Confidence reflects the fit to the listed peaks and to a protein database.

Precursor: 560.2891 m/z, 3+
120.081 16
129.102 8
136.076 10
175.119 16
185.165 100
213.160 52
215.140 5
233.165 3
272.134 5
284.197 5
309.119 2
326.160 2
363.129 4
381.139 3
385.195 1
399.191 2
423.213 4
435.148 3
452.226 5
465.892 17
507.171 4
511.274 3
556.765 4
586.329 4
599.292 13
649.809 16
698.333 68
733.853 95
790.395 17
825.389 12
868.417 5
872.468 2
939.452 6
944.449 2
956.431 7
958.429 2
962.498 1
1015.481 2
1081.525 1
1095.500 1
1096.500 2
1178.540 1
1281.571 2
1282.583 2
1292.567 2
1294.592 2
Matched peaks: {"175.119": "y1", "452.226": "y3", "599.292": "y4", "825.389": "y6", "956.431": "y7", "556.765": "y8²⁺", "649.809": "y9²⁺", "698.333": "y10²⁺", "465.892": "y10³⁺", "733.853": "y11²⁺", "790.395": "y12²⁺", "213.160": "b2", "284.197": "b3", "272.134": "y2-NH3", "1095.500": "y8-NH3", "1281.571": "y9-NH3", "185.165": "a2", "511.274": "internal APWR", "120.081": "immonium F", "136.076": "immonium Y", "1096.500": "y8-NH3 M+1", "1282.583": "y9-NH3 M+1"}
Ranking:
#1 VIAPWRMPEFYNR: 0.99
Modifications: none; Elemental formula: C79H115N21O18S; Theoretical neutral mass: 1677.8450 Da; Explained intensity: 87%; Backbone bonds with an ion: 10 of 12; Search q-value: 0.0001; Organism: Mus musculus; Stretches of unproven order: P8-E9, Y11-N12

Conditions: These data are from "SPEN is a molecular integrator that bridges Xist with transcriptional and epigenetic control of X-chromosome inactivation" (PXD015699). Origin (species): Mus musculus. Nuclear extracts from 50 million cells, sonication and Benzonase digestion, overnight GFP-trap magnetic agarose immunoprecipitation, five washes. Recorded for this sample: material: nuclear extract; extract: GFP-trap immunoprecipitate. Peptides were produced with trypsin as the protease. Peptides were fragmented with HCD and the spectra were recorded on Q Exactive HF-X.